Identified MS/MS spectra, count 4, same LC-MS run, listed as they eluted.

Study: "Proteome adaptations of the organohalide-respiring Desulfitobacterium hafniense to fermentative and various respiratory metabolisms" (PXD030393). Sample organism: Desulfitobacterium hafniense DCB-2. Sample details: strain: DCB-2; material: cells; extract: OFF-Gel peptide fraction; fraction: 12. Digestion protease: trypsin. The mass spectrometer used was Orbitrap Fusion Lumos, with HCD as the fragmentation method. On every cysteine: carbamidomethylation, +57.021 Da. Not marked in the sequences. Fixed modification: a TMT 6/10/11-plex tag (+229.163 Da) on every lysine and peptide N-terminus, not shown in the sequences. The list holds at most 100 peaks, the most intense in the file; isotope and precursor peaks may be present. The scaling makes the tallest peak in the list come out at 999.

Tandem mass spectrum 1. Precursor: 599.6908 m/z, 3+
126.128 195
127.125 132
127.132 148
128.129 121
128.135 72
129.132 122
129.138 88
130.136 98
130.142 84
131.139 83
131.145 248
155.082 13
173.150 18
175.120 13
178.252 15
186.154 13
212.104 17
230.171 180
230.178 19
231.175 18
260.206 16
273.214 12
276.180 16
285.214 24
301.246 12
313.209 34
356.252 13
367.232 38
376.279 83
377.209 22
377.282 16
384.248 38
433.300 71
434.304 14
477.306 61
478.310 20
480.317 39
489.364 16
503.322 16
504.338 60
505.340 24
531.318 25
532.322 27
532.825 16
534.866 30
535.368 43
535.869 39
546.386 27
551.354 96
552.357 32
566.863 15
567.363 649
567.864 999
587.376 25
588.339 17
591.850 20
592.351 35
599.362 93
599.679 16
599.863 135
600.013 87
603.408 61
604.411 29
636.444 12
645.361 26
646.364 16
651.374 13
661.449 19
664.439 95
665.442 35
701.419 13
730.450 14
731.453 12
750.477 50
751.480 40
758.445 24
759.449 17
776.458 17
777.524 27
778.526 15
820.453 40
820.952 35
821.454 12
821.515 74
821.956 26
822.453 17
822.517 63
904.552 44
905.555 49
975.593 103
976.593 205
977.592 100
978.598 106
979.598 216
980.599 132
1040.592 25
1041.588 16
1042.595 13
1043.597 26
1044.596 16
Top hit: HLALITGPNM(+15.99)AGK (0.90)
Fragment ions: tag reporter (126.13), tag reporter (127.13), tag reporter (127.13), tag reporter (128.13), tag reporter (128.14), tag reporter (129.13), tag reporter (129.14), tag reporter (130.14), tag reporter (130.14), tag reporter (131.14), tag reporter (131.15), whole tag (230.17), whole tag isotope (231.18), b3++ (276.18), b1 (367.23), y1 (376.28), y1 isotope (377.28), y2 (433.30), y2 isotope (434.30), b2 (480.32), y3 (504.34), y3 isotope (505.34), b3 (551.35), b3 isotope (552.36), y4-CH4SO (587.38), a4 (636.44), y4 (651.37), b4 (664.44), b4 isotope (665.44), y5-CH4SO (701.42), b5 (777.52), b5 isotope (778.53)

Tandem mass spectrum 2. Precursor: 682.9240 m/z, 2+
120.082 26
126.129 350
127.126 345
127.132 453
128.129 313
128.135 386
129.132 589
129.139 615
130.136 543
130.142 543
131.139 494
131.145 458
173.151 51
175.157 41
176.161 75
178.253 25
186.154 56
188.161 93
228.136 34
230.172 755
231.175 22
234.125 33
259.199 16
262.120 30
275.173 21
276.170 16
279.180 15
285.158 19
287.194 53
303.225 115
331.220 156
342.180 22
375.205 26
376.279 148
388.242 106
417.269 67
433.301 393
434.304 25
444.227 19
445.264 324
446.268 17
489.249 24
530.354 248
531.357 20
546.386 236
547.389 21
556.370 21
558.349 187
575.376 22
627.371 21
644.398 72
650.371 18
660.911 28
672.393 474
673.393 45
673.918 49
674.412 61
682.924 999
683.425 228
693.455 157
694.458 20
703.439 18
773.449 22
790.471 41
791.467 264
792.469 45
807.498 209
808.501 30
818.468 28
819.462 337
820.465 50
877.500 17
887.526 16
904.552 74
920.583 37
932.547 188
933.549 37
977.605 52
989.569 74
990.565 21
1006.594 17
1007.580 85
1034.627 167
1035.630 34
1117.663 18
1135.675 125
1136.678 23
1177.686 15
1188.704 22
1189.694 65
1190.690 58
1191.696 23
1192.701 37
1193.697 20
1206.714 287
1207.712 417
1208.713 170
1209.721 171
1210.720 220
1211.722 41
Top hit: TGGINFLGK (0.99)
Fragment ions: imm(F) (120.08), tag reporter (126.13), tag reporter (127.13), tag reporter (127.13), tag reporter (128.13), tag reporter (128.14), tag reporter (129.13), tag reporter (129.14), tag reporter (130.14), tag reporter (130.14), tag reporter (131.14), tag reporter (131.15), internal IN (228.14), whole tag (230.17), whole tag isotope (231.18), internal NF-CO (234.13), internal NF (262.12), internal GIN (285.16), a1 (303.23), b1 (331.22), internal GGIN (342.18), internal INF (375.21), y1 (376.28), b2 (388.24), a3 (417.27), y2 (433.30), y2 isotope (434.30), b3 (445.26), b3 isotope (446.27), a4 (530.35), a4 isotope (531.36), y3 (546.39), y3 isotope (547.39), b4 (558.35), a5 (644.40), b5 (672.39), b5 isotope (673.39), parent-H2O++ (673.92), parent-NH3++ (674.41), parent++ (682.92), parent++ isotope (683.43), y4 (693.46), y4 isotope (694.46), y5-NH3 (790.47), a6 (791.47), a6 isotope (792.47), y5 (807.50), y5 isotope (808.50), b6 (819.46), b6 isotope (820.47), a7 (904.55), y6 (920.58), b7 (932.55), b7 isotope (933.55), y7 (977.61), b8 (989.57), b8 isotope (990.57), y8 (1034.63), y8 isotope (1035.63)

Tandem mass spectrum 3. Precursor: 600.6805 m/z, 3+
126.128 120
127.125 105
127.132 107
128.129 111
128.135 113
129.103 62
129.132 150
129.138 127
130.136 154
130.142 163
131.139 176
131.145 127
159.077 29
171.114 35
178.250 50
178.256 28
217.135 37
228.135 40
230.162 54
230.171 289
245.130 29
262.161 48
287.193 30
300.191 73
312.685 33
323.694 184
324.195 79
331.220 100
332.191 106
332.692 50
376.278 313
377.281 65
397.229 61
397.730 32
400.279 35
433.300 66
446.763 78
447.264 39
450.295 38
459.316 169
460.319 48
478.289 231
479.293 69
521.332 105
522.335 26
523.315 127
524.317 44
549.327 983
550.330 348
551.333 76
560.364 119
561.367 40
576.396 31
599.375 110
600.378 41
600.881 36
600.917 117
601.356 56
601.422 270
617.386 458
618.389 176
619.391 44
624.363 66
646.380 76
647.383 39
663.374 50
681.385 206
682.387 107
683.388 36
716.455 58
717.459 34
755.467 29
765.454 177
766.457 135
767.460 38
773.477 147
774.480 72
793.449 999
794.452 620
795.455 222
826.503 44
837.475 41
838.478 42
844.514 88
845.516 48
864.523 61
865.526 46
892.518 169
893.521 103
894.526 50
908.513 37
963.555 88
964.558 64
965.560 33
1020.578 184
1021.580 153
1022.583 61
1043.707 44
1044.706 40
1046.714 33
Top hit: TFAPFVAGVGTM(+15.99)K (0.99)
Fragment ions: tag reporter (126.13), tag reporter (127.13), tag reporter (127.13), tag reporter (128.13), tag reporter (128.14), tag reporter (129.13), tag reporter (129.14), tag reporter (130.14), tag reporter (130.14), tag reporter (131.14), tag reporter (131.15), internal GT (159.08), internal VA (171.11), internal PF-CO (217.14), internal VAG (228.14), y2-CH4SO++ (230.16), whole tag (230.17), internal PF (245.13), y2++ (262.16), y3++ (312.69), b1 (331.22), y4-H2O++ (332.19), y4-H2O++ isotope (332.69), y1 (376.28), y1 isotope (377.28), a2 (450.30), y2-CH4SO (459.32), y2-CH4SO isotope (460.32), b2 (478.29), b2 isotope (479.29), a3 (521.33), a3 isotope (522.34), y2 (523.32), y2 isotope (524.32), b3 (549.33), b3 isotope (550.33), b3 2nd isotope (551.33), y3-CH4SO (560.36), y3-CH4SO isotope (561.37), y4-CH4SO (617.39), a4 (618.39), a4 isotope (619.39), y3 (624.36), b4 (646.38), b4 isotope (647.38), y4-H2O (663.37), y4 (681.39), y4 isotope (682.39), y4 2nd isotope (683.39), y5-CH4SO (716.46), y5-CH4SO isotope (717.46), a5 (765.45), a5 isotope (766.46), a5 2nd isotope (767.46), y6-CH4SO (773.48), y6-CH4SO isotope (774.48), b5 (793.45), b5 isotope (794.45), b5 2nd isotope (795.46), y6 (837.48), y6 isotope (838.48), y7-CH4SO (844.51), y7-CH4SO isotope (845.52), a6 (864.52), a6 isotope (865.53), b6 (892.52), b6 isotope (893.52), b6 2nd isotope (894.53), y7 (908.51), b7 (963.56), b7 isotope (964.56), b7 2nd isotope (965.56), b8 (1020.58), b8 isotope (1021.58), b8 2nd isotope (1022.58)

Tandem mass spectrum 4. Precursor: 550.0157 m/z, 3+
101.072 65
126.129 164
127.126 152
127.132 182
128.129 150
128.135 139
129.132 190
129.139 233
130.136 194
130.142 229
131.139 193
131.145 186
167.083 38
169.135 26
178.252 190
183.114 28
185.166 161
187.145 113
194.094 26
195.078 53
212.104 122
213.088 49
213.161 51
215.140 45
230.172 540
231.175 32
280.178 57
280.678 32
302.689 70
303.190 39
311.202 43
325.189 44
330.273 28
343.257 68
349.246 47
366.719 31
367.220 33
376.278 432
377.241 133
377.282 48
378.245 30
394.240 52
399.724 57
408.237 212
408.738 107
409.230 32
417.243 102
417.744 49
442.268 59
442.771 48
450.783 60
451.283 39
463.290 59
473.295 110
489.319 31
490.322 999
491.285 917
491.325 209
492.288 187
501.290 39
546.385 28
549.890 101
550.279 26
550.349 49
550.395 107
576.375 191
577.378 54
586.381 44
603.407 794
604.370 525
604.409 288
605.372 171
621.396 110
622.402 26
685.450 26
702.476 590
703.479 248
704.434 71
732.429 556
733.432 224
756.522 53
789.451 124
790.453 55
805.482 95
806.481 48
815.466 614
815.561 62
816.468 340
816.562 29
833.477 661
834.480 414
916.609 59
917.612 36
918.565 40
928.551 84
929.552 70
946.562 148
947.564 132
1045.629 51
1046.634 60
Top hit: FNLQTIVLNK (0.99)
Fragment ions: imm(Q) (101.07), tag reporter (126.13), tag reporter (127.13), tag reporter (127.13), tag reporter (128.13), tag reporter (128.14), tag reporter (129.13), tag reporter (129.14), tag reporter (130.14), tag reporter (130.14), tag reporter (131.14), tag reporter (131.15), internal IV-CO (185.17), internal TI-CO (187.15), internal IV (213.16), internal TI (215.14), whole tag (230.17), whole tag isotope (231.18), a1 (349.25), y1 (376.28), b1 (377.24), y1 isotope (377.28), b1 isotope (378.25), internal QTIV (442.27), a2 (463.29), y2-NH3 (473.30), y2 (490.32), b2 (491.29), y2 isotope (491.33), b2 isotope (492.29), a3 (576.38), a3 isotope (577.38), y3-NH3 (586.38), y3 (603.41), b3 (604.37), y3 isotope (604.41), b3 isotope (605.37), y4-NH3 (685.45), y4 (702.48), y4 isotope (703.48), a4 (704.43), b4 (732.43), b4 isotope (733.43), a5 (805.48), a5 isotope (806.48), b5-H2O (815.47), y5 (815.56), b5-H2O isotope (816.47), y5 isotope (816.56), b5 (833.48), b5 isotope (834.48), y6 (916.61), y6 isotope (917.61), a6 (918.57), b6-H2O (928.55), b6-H2O isotope (929.55), b6 (946.56), b6 isotope (947.56), b7 (1045.63), b7 isotope (1046.63)